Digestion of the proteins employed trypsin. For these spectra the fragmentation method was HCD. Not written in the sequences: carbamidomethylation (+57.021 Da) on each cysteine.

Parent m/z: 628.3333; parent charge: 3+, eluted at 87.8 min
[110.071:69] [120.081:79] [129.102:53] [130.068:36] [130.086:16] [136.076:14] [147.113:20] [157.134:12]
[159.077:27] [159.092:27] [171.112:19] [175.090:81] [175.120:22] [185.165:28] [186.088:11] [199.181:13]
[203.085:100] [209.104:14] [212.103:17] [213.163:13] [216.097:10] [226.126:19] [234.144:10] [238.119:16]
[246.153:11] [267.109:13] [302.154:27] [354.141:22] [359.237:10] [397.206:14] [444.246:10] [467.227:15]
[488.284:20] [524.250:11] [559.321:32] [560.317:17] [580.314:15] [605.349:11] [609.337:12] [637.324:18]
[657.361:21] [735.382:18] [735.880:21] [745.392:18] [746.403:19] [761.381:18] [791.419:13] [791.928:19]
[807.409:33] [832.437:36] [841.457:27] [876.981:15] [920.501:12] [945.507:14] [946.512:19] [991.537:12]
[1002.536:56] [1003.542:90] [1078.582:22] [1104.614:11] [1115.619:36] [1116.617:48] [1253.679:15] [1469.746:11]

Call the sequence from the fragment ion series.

A neutral mass of 1881.978 Da follows from the precursor at m/z 628.3333 with charge 3+.

y ladder (C-terminus first), start = water + proton (19.018):
y1 175.120: +156.102 = R
y2 246.153: +71.033 = A
y3 359.237: +113.084 = L/I
y4 488.284: +129.047 = E
y5 559.321: +71.037 = A
y6 745.392: +186.071 = W
y7 832.437: +87.045 = S
y8 945.507: +113.070 = L/I
y9 1002.536: +57.029 = G
y10 1115.619: +113.083 = L/I
MH+ - last y ion: 767.37 = a gap of unknown composition

b series, N-terminal residue first, counted from a proton (1.007):
b2 203.085: +202.078 = a gap (could be A + M, or D + S, or T + T, in either order)
b3 302.154: +99.069 = V

The complement of y 1115.619 lies 466.22 from b 302.154: a gap of unknown composition

Together the steps give <202.078>V<466.22>LGLSWAELAR, with each open stretch written as its mass. Mass does not tell L from I, so L stands for either.

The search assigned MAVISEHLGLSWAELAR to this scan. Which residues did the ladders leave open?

MA weighs 202.078, for the gap of 202.078.
ISEH weighs 466.218, for the gap of 466.22.
The whole peptide comes to 1881.977 Da, against 1881.978 measured.

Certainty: confident
Peak identities:
110.07: imm. H
159.09: imm. W
175.09: a2
175.12: y1
203.09: b2
246.15: y2
302.15: b3
354.14: internal-SEH
359.24: y3
467.23: internal-ISEH
488.28: y4
559.32: y5
745.39: y6
791.42: y14^2
791.93: y14^2 iso1
832.44: y7
945.51: y8
1002.54: y9
1115.62: y10
1116.62: y10 iso1